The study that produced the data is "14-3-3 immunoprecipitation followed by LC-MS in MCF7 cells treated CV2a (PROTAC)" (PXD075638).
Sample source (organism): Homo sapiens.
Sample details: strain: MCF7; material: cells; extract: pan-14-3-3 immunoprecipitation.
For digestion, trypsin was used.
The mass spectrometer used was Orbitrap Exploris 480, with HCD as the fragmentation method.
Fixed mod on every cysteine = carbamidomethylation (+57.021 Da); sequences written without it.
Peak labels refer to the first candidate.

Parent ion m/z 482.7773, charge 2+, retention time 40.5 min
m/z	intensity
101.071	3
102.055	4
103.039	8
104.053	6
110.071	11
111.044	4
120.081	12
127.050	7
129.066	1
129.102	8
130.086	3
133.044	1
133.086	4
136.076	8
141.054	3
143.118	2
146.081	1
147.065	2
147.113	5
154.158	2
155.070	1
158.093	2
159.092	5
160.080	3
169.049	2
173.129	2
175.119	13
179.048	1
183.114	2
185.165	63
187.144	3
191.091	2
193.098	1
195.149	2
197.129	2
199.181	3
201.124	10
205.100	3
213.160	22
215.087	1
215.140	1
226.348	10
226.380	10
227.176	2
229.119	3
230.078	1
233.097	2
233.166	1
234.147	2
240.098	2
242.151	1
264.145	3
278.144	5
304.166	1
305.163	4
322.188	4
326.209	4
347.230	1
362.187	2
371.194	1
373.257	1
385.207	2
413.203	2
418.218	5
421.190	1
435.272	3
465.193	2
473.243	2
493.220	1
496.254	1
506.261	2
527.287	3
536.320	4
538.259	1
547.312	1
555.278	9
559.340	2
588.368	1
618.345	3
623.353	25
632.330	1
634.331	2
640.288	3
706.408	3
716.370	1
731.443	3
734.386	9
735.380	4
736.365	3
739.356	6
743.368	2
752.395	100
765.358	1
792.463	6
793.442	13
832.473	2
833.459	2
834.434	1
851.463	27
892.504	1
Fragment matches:
- 175.119: y1 +R
- 322.188: y2 +F
- 435.272: y3 +L
- 536.320: y4 +T
- 623.353: y5 +S
- 752.395: y6 +E
- 851.463: y7 +V
- 213.160: b2 +IV
- 158.093: y1-NH3
- 305.163: y2-NH3
- 734.386: y6-H2O
- 833.459: y7-H2O
- 834.434: y7-NH3
- 195.149: b2-H2O
- 185.165: a2
- 187.144: internal TL-CO
- 197.129: internal TL-H2O
- 201.124: internal VE-CO
- 215.140: internal TL
- 229.119: internal VE
- 102.055: Imm-E
- 120.081: Imm-F
ID: IVESTLFR
Est. probability: 99%
Also possible: none
Calculated monoisotopic mass: 963.5389 Da | Precursor mass error: +1.2 ppm | Cleavages seen: 7 of 7 | Source protein: Dedicator of cytokinesis protein 5 (DOCK5, Q9H7D0) | Protein's organism: Homo sapiens | Neutral mass: 963.540 Da | Residues whose order the peaks leave open: none
Probably mixed in: RFNHVSFWVVR (3+, m/z 482.93): y3 373.257, b3 418.218, b4 555.278, y4 559.340, y5 706.408, y6 793.442, y7 892.504